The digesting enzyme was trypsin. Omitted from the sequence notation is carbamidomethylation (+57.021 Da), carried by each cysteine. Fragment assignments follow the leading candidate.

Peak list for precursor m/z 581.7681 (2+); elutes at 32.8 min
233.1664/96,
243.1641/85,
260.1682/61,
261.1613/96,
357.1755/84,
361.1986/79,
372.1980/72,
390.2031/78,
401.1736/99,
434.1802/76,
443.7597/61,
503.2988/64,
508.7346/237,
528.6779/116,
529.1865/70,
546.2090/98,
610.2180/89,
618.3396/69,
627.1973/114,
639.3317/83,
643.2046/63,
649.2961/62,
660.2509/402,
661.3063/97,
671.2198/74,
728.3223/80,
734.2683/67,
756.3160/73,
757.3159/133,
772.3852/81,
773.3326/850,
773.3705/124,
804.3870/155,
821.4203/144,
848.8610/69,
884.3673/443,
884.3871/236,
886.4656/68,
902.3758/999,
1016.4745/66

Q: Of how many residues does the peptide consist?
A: 8 residues long.

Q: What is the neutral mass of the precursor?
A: First m/z − 1.00728, then × 2: 1161.522 Da.

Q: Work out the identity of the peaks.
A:
mz,ion
233.1664,a2
261.1613,b2
357.1755,internal ELN
372.1980,b3-18
390.2031,b3
529.1865,y3-17
546.2090,y3
660.2509,y4
756.3160,y5-17
773.3326,y5
884.3673,y6-18
902.3758,y6

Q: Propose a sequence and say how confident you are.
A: FLELNQY(+79.97)R
Assignment confidence: 0.99

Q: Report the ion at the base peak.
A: The signal at m/z 902.3758 corresponds to y6, namely the last 6 residues (ELNQYR), charge 1+.